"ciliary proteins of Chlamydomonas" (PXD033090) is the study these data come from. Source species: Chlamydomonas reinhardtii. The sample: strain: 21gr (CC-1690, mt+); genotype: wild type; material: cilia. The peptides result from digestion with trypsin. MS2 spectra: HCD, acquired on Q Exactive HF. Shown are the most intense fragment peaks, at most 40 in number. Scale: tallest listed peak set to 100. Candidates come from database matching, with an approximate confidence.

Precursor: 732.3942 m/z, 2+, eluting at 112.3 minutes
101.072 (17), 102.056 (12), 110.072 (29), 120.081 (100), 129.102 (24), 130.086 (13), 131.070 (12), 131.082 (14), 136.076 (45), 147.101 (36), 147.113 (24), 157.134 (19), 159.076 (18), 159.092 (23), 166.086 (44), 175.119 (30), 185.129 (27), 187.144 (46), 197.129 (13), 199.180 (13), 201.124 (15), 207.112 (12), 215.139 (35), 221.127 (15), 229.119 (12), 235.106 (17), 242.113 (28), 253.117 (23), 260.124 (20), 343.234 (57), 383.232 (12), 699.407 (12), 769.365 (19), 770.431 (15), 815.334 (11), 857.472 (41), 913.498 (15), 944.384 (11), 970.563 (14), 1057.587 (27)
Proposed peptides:
* SATFSLSAALGDPVK, probability 0.99
Chemical formula: C65H106N16O22; Error: +4.8 ppm; Share of listed intensity explained: 40%; Bond coverage: 8 of 14; Protein: AAA+ ATPase domain-containing protein (CHLRE_02g107050v5, A0A2K3E2P7); Observed mass: 1462.774 Da; Residues the ladder does not order: S1-A2, S7-A8, A9-D12, P13-V14
Peak annotations: 120.081: immonium F, 129.102: y1-18, 130.086: y1-17, 131.082: a2, 147.113: y1, 159.076: b2, 242.113: b3-18, 260.124: b3, 343.234: y3, 699.407: y7, 857.472: y9, 970.563: y10, 1057.587: y11